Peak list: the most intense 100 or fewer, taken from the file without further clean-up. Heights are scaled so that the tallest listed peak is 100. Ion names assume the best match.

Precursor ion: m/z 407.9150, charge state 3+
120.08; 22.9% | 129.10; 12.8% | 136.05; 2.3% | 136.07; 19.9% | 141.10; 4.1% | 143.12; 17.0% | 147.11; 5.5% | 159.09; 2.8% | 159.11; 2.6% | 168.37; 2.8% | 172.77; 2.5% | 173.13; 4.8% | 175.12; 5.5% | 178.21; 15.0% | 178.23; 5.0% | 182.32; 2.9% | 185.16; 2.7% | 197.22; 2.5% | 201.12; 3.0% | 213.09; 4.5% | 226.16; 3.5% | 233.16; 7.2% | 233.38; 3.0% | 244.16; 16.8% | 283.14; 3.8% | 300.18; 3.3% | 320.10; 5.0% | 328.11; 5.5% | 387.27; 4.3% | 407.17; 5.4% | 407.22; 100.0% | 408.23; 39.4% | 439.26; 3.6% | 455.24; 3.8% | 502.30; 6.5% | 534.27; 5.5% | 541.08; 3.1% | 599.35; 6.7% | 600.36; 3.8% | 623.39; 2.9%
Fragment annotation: 175.12 y1, 300.18 y5²⁺, 387.27 y3, 439.26 b3, 502.30 y4, 599.35 y5, 623.39 b5
Peptide: VPK[GG]IAPDVLR - very likely, 90%
Monoisotopic mass: 1220.7241 Da
From protein: AP-3 complex subunit beta-1 (AP3B1, O00203)
Location: 510-519
Protein's organism: Homo sapiens

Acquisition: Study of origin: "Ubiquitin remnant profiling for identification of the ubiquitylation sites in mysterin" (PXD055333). The material is from Homo sapiens. Conditions of this sample: strain: HEK293T; material: cells; extract: K-ε-GG ubiquitin remnant peptide enrichment. The proteins were cleaved with trypsin. Instrument: Orbitrap Fusion Lumos (fragmentation by HCD).